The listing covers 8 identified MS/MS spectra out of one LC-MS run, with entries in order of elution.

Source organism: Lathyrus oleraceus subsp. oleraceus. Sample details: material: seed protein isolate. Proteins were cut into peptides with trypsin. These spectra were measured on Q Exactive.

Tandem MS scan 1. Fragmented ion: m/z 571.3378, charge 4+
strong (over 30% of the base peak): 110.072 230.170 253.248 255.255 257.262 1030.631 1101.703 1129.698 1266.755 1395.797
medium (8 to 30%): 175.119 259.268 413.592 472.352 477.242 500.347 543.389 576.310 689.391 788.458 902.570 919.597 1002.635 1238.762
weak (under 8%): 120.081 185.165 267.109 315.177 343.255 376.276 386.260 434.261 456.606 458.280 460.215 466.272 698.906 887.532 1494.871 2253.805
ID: (+229.16)-IDK(+229.16)SQVHEVVLVGGSTR, 0.99
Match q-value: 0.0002
Assigned peaks:
m/z 1129.698: b6
m/z 1030.631: b5
m/z 110.072: Imm-H
m/z 1266.755: b7
m/z 1101.703: a6
m/z 230.170: tag ion
m/z 1395.797: b8
m/z 477.242: y5
m/z 1002.635: a5
m/z 689.391: y7
m/z 576.310: y6
m/z 1238.762: a7
m/z 788.458: y8
m/z 175.119: y1
m/z 902.570: b4
m/z 1494.871: b9
m/z 343.255: b1
m/z 460.215: y5-NH3
m/z 458.280: b2
m/z 267.109: internal-HE
m/z 887.532: y9

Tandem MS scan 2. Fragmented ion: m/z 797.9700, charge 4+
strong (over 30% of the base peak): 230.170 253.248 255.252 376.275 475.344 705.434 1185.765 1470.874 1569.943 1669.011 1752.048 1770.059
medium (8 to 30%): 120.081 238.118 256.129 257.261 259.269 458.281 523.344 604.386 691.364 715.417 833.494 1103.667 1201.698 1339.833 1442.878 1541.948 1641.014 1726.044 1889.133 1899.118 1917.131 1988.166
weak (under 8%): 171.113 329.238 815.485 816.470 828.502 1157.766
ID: (+229.16)-VETGVIK(+229.16)PGMVVTFAPTGLQTEVK(+229.16), 0.99
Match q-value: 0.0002
Assigned peaks:
m/z 1185.765: b7
m/z 1569.943: b11
m/z 1470.874: b10
m/z 1752.048: b13-H2O
m/z 1669.011: b12
m/z 1770.059: b13
m/z 376.275: y1
m/z 475.344: y2
m/z 230.170: tag ion
m/z 705.434: y4
m/z 1988.166: b15
m/z 1917.131: b14
m/z 1899.118: b14-H2O
m/z 604.386: y3
m/z 1541.948: a11
m/z 1442.878: a10
m/z 1339.833: b9
m/z 120.081: Imm-F
m/z 1889.133: a14
m/z 715.417: b5
m/z 833.494: y5
m/z 256.129: internal-PTG
m/z 238.118: internal-PTG-H2O
m/z 1201.698: y9
m/z 1641.014: a12
m/z 458.281: b2
m/z 1157.766: a7
m/z 828.502: b6
m/z 816.470: y5-NH3
m/z 171.113: internal-GL
m/z 815.485: y5-H2O
m/z 329.238: b1

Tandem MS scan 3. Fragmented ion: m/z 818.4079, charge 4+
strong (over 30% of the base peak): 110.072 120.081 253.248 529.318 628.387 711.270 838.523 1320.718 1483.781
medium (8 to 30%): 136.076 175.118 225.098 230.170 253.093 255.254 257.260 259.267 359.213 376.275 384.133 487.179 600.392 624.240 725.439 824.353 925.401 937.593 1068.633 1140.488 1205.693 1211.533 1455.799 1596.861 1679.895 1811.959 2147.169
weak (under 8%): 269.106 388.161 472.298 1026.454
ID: [+229.1629]-ELGVPIVMHDYLTGGFTANTTLSHYC[+45.9877]R, 0.90
Assigned peaks:
m/z 628.387: b4
m/z 1320.718: b10
m/z 1483.781: b11
m/z 110.072: Imm-H
m/z 120.081: Imm-F
m/z 529.318: b3
m/z 838.523: b6
m/z 711.270: y5
m/z 937.593: b7
m/z 1068.633: b8
m/z 230.170: tag ion
m/z 600.392: a4
m/z 1596.861: b12
m/z 253.093: internal-HD
m/z 925.401: y7
m/z 824.353: y6
m/z 725.439: b5
m/z 487.179: y3
m/z 1140.488: y9
m/z 384.133: internal-MHD
m/z 1811.959: b15
m/z 1205.693: b9
m/z 175.118: y1
m/z 1679.895: b13-H2O
m/z 136.076: Imm-Y
m/z 225.098: internal-SH
m/z 359.213: b1
m/z 1211.533: y10
m/z 624.240: y4
m/z 269.106: internal-MH
m/z 1026.454: y8
m/z 388.161: internal-SHY
m/z 472.298: b2

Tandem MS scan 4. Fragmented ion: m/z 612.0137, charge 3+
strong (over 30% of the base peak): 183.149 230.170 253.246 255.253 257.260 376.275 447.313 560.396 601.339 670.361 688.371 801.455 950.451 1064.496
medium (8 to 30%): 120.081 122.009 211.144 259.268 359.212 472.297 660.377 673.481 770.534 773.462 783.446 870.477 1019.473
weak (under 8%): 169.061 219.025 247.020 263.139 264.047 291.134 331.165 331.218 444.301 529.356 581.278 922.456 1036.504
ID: [+229.1629]-ELESLC[+45.9877]NPIIAK[+229.1629], 0.90
Assigned peaks:
m/z 560.396: y3
m/z 447.313: y2
m/z 688.371: b4
m/z 801.455: b5
m/z 601.339: b3
m/z 230.170: tag ion
m/z 376.275: y1
m/z 1064.496: b7
m/z 670.361: b4-H2O
m/z 183.149: internal-PI-CO
m/z 950.451: b6
m/z 359.212: b1
m/z 472.297: b2
m/z 783.446: b5-H2O
m/z 770.534: y5
m/z 673.481: y4
m/z 773.462: a5
m/z 211.144: internal-PI
m/z 660.377: a4
m/z 1036.504: a7
m/z 264.047: internal-C[+45.9877]N
m/z 331.218: a1
m/z 444.301: a2
m/z 922.456: a6

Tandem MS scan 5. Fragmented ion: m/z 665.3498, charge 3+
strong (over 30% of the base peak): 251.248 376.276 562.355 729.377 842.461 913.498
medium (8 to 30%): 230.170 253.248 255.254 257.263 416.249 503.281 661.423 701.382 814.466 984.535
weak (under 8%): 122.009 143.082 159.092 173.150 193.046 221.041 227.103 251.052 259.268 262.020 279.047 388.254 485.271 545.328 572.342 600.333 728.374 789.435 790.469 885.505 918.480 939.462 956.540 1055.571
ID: [+229.1629]-WSPELAAAC[+45.9877]EVWK[+229.1629], 0.90
Assigned peaks:
m/z 729.377: b4
m/z 842.461: b5
m/z 562.355: y2
m/z 913.498: b6
m/z 376.276: y1
m/z 230.170: tag ion
m/z 503.281: b2
m/z 984.535: b7
m/z 661.423: y3
m/z 416.249: b1
m/z 814.466: a5
m/z 701.382: a4
m/z 159.092: Imm-W
m/z 279.047: internal-C[+45.9877]E
m/z 545.328: y2-NH3
m/z 939.462: y5
m/z 885.505: a6
m/z 1055.571: b8
m/z 572.342: a3
m/z 790.469: y4
m/z 227.103: internal-PE
m/z 485.271: b2-H2O
m/z 143.082: internal-AA
m/z 956.540: a7
m/z 251.052: internal-C[+45.9877]E-CO
m/z 193.046: internal-AC[+45.9877]-CO
m/z 221.041: internal-AC[+45.9877]
m/z 388.254: a1
m/z 600.333: b3

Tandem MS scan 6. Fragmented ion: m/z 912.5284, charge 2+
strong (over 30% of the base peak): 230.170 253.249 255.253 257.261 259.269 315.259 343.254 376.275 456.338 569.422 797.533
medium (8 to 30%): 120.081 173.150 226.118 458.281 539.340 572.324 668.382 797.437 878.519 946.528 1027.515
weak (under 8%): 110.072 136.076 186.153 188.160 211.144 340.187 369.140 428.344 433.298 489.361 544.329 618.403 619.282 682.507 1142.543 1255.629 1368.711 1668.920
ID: [+229.1629]-IILLDC[+45.9877]PLEYK[+229.1629], 0.90
Assigned peaks:
m/z 230.170: tag ion
m/z 343.254: b1
m/z 456.338: b2
m/z 376.275: y1
m/z 797.533: b5
m/z 569.422: b3
m/z 315.259: a1
m/z 539.340: y2
m/z 878.519: y5
m/z 1027.515: y6
m/z 668.382: y3
m/z 946.528: b6
m/z 682.507: b4
m/z 1255.629: y8
m/z 136.076: Imm-Y
m/z 428.344: a2
m/z 1142.543: y7
m/z 340.187: internal-PLE
m/z 211.144: internal-PL
m/z 1368.711: y9

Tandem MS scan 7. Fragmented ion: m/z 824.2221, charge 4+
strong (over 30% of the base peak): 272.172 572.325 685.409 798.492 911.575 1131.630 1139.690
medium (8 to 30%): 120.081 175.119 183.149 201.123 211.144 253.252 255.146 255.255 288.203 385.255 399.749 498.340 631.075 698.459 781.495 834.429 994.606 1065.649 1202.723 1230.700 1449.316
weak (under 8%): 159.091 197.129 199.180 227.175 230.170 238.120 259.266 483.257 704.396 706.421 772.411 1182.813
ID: (+229.16)-VQDLLLLDVTPLSQGLETAGGVM(+15.99)TVLIPR, 0.90
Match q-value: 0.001
Assigned peaks:
m/z 798.492: b5
m/z 685.409: b4
m/z 572.325: b3
m/z 911.575: b6
m/z 1139.690: b8
m/z 272.172: y2
m/z 994.606: y10-CH4SO
m/z 175.119: y1
m/z 255.146: y2-NH3
m/z 201.123: internal-VT
m/z 385.255: y3
m/z 183.149: internal-PL-CO
m/z 698.459: y6
m/z 498.340: y4
m/z 211.144: internal-PL
m/z 1065.649: y11-CH4SO
m/z 781.495: y7-CH4SO
m/z 199.180: internal-LL-CO
m/z 230.170: tag ion
m/z 483.257: internal-PLSQG
m/z 227.175: internal-LL

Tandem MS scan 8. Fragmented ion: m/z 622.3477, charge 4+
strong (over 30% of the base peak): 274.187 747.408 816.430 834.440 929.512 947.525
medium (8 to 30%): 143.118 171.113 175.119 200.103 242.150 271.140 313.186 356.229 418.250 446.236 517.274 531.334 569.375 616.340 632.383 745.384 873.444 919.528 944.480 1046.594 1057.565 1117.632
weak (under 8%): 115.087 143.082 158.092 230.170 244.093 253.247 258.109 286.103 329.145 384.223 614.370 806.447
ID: (+229.16)-STLTDSLVAAAGIIAQEVAGDVR, 0.99
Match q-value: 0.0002
Assigned peaks:
m/z 274.187: y2
m/z 834.440: b6
m/z 816.430: b6-H2O
m/z 947.525: b7
m/z 747.408: b5
m/z 929.512: b7-H2O
m/z 531.334: b3
m/z 944.480: y9
m/z 175.119: y1
m/z 517.274: y5
m/z 1046.594: b8
m/z 1057.565: y10
m/z 200.103: internal-AQ
m/z 616.340: y6
m/z 418.250: b2
m/z 632.383: b4
m/z 745.384: y7
m/z 271.140: internal-AAAG
m/z 873.444: y8
m/z 446.236: y4
m/z 171.113: internal-VA
m/z 313.186: internal-IAQ
m/z 242.150: internal-VAA
m/z 919.528: a7
m/z 1117.632: b9
m/z 143.118: internal-VA-CO
m/z 143.082: internal-AA
m/z 806.447: a6
m/z 244.093: internal-AGD
m/z 158.092: y1-NH3
m/z 230.170: tag ion
m/z 614.370: b4-H2O
m/z 329.145: internal-AQE
m/z 258.109: internal-QE
m/z 115.087: internal-AA-CO